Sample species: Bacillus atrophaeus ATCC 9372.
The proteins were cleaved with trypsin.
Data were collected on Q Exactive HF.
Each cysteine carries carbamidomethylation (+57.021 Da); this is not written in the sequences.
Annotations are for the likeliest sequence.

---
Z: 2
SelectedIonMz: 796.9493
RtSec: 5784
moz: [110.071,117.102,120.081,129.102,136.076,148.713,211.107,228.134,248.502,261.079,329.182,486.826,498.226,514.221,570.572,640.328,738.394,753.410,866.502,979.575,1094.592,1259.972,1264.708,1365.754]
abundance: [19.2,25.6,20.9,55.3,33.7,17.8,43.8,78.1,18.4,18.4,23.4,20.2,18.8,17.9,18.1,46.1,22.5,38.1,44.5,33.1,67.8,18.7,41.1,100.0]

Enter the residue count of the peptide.
A total of 14 residues.

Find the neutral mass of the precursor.
The value is 1591.884 Da, the product of (m/z − 1.00728) and 2.

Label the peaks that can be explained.
- y1-H2O, 129.102
- Y immonium, 136.076
- b2-NH3, 211.107
- b2, 228.134
- b3, 329.182
- y5, 640.328
- y13-H2O^2, 738.394
- y6, 753.410
- y7, 866.502
- y8, 979.575
- y9, 1094.592
- y11, 1264.708
- y12, 1365.754

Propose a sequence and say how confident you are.
VQTGIDILLSDYKK [0.99]

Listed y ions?
y5, y6, y7, y8, y9, y11 and y12.